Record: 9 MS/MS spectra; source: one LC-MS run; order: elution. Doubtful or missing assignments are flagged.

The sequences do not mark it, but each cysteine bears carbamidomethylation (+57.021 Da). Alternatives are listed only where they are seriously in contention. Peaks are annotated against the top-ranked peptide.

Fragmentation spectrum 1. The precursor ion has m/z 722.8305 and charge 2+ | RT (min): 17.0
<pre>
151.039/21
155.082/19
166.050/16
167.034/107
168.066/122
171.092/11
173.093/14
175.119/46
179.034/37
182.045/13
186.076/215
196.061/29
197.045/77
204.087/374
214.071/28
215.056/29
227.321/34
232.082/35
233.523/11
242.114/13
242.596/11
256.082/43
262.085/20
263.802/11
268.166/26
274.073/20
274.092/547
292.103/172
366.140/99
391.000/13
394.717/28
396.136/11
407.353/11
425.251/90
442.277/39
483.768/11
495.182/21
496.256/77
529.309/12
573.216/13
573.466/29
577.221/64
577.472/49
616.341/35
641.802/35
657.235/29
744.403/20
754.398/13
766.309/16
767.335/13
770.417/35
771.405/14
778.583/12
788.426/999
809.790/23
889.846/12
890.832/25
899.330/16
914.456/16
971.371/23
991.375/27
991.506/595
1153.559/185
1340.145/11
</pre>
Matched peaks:
175.12	y1
442.28	y4
529.31	y5
616.34	y6
173.09	b2
425.25	y4-NH3
155.08	b2-H2O
242.11	b3-H2O
168.07	HexNAc-2H2O
186.08	HexNAc-H2O
204.09	HexNAc
274.09	NeuAc-H2O
292.10	NeuAc
366.14	HexHexNAc
394.72	Y0 2+
496.26	Y1 2+
657.24	HexHexNAcNeuAc
788.43	Y0
991.51	Y1
268.17	internal PGL
Assignment: ATSSPGLR and O-linked sugar of composition HexNAc1Hex1NeuAc1 (+656.228 Da), position not fixed by the fragments - 0.90
Precursor neutral mass: 1443.646 Da

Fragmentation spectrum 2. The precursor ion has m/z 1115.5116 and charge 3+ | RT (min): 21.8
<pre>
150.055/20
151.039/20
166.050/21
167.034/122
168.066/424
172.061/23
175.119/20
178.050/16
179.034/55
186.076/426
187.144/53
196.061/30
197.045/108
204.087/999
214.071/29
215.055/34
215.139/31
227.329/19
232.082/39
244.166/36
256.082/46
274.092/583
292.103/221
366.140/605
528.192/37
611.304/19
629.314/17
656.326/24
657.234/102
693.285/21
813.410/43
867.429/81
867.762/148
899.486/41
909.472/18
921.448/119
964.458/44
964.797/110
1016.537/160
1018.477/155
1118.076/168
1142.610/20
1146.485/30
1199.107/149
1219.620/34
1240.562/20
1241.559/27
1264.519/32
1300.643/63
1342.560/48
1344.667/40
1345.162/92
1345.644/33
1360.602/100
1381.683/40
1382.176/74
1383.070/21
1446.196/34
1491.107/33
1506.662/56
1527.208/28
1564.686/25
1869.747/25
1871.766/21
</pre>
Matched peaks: no ion series assigned
Assignment: unidentified
Precursor neutral mass: 3343.513 Da

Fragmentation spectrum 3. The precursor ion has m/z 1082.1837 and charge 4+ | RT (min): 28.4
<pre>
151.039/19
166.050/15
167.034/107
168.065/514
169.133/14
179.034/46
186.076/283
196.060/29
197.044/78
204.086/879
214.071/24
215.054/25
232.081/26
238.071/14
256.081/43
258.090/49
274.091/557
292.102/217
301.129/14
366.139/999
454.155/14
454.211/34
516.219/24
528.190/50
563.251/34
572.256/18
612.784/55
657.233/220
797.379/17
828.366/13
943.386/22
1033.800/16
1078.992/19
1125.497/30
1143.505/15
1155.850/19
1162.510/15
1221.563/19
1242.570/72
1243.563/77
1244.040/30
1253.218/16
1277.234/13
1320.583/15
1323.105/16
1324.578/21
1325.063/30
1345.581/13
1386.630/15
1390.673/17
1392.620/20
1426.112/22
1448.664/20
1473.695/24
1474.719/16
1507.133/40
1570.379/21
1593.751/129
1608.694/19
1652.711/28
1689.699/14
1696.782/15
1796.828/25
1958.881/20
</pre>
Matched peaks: no ion series assigned
Assignment: no peptide assigned
Precursor neutral mass: 4324.706 Da

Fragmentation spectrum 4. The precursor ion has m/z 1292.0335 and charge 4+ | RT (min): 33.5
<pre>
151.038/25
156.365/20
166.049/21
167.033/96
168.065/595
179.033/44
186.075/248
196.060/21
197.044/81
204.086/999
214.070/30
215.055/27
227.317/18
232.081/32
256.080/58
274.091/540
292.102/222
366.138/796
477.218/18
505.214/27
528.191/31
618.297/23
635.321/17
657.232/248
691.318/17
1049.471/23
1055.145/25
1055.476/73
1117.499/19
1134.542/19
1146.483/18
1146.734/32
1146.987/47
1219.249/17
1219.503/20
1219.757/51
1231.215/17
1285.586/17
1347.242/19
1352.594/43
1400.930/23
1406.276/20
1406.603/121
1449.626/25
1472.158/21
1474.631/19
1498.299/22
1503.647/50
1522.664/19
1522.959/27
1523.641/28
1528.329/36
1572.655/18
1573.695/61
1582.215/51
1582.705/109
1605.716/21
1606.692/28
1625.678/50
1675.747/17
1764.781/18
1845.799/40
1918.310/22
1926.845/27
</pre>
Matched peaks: no ion series assigned
Assignment: none found
Precursor neutral mass: 5164.105 Da

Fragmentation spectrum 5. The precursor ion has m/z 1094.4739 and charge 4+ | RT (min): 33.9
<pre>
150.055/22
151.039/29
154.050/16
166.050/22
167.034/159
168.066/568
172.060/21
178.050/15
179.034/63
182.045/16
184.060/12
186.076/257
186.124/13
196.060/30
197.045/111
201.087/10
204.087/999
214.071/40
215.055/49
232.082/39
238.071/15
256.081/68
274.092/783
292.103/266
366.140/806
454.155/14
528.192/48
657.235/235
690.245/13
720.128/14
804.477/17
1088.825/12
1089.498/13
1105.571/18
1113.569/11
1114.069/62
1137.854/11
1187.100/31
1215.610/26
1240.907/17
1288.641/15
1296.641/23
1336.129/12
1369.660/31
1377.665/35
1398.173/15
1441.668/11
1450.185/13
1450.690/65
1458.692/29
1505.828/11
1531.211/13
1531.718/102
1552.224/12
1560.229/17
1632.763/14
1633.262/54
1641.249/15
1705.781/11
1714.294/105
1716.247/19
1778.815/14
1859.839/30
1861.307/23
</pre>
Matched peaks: no ion series assigned
Assignment: no peptide assigned
Precursor neutral mass: 4373.866 Da

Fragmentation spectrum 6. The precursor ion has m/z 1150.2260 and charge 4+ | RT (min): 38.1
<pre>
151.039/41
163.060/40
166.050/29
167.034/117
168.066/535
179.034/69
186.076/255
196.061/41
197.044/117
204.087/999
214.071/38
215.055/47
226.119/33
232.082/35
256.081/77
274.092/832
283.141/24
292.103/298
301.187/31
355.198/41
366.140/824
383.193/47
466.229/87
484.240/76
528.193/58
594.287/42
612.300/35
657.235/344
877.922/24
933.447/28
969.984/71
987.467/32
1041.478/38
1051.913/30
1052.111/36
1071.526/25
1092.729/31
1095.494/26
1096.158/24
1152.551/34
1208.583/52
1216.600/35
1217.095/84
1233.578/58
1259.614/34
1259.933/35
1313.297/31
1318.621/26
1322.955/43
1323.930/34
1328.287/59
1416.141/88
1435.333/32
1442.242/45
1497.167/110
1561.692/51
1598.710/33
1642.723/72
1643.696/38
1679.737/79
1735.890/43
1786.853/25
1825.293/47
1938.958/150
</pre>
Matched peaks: no ion series assigned
Assignment: no peptide assigned
Precursor neutral mass: 4596.875 Da

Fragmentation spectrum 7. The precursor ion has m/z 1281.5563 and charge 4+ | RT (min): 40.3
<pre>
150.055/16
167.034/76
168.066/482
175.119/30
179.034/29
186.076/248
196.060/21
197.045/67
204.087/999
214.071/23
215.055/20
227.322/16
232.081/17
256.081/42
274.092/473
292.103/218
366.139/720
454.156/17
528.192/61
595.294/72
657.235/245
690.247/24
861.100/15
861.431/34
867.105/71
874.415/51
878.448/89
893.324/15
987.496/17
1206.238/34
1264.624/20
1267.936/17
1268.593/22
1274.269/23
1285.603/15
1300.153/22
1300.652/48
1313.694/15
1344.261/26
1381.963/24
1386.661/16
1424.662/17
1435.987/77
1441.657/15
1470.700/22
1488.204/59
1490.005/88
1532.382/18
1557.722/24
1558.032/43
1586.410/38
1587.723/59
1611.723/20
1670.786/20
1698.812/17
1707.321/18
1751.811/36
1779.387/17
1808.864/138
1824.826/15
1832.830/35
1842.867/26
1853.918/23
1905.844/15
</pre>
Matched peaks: no ion series assigned
Assignment: unassigned
Precursor neutral mass: 5122.196 Da

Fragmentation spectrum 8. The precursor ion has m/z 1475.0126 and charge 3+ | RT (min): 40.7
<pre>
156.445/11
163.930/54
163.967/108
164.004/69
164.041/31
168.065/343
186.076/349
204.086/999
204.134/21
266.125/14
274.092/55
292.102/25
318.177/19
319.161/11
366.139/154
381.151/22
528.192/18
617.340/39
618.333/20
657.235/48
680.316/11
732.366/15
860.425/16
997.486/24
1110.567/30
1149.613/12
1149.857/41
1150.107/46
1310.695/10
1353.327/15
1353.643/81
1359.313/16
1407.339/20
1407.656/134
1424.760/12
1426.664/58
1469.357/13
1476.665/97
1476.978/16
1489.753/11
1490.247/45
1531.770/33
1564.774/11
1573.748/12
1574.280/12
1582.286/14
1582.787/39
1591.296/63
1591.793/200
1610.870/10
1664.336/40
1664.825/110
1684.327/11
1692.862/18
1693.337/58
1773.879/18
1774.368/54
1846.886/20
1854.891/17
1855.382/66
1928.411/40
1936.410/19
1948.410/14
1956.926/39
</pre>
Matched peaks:
204.13	y2
318.18	y3
617.34	y5
732.37	y6
860.43	y7
997.49	y8
1110.57	y9
1310.70	y11
1149.61	y20-NH3 2+
168.07	HexNAc-2H2O
186.08	HexNAc-H2O
204.09	HexNAc
366.14	HexHexNAc
528.19	Hex2HexNAc
1489.75	Y0 2+
1591.30	Y1 2+
1664.34	Y1+Fuc 2+
1854.89	Y4 2+
266.13	internal HQ
381.15	internal HQD
1591.79	Y1 2+ 13C
1664.83	Y1+Fuc 2+ 13C
1855.38	Y4 2+ 13C
Assignment: EEQYNSTYRVVSVLTVLHQDWLNGK, glycosylated (about 1445 Da of glycan, composition uncertain) - 0.90
Precursor neutral mass: 4422.016 Da

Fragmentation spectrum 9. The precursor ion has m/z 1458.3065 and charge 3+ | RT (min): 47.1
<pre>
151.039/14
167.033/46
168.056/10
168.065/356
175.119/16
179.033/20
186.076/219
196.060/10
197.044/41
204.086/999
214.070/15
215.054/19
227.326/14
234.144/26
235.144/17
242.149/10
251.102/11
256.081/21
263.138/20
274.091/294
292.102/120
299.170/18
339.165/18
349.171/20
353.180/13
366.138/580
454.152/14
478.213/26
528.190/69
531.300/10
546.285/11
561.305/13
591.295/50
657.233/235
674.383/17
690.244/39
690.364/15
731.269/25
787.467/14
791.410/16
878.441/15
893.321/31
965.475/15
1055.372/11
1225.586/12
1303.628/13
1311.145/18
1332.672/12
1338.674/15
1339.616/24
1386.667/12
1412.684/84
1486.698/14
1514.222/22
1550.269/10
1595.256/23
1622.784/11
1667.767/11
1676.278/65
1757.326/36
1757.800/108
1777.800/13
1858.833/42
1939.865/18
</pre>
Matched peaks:
234.14	y2
349.17	y3
478.21	y4
591.30	y5
690.36	y6
791.41	y7
878.44	y8
965.48	y9
263.14	b2
561.31	b5
674.38	b6
787.47	b7
1225.59	b10
1338.67	b11
235.14	a2
168.07	HexNAc-2H2O
186.08	HexNAc-H2O
204.09	HexNAc
274.09	NeuAc-H2O
292.10	NeuAc
366.14	HexHexNAc
528.19	Hex2HexNAc
657.23	HexHexNAcNeuAc
1311.15	Y0 2+
1412.68	Y1 2+
1514.22	Y2 2+
1595.26	Y3 2+
1676.28	Y4 2+
242.15	internal LQ
299.17	internal LQG
Assignment: VYLQGLIDCYLFGN(HexNAc4Hex4NeuAc1)SSTVLEDSK - 0.90
Modified residues: an N-glycan of composition HexNAc4Hex4NeuAc1 on N14 | Precursor error: +0.1 ppm | Precursor neutral mass: 4371.898 Da

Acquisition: The peptides come from proteins digested with trypsin. Which fragmentation method? HCD.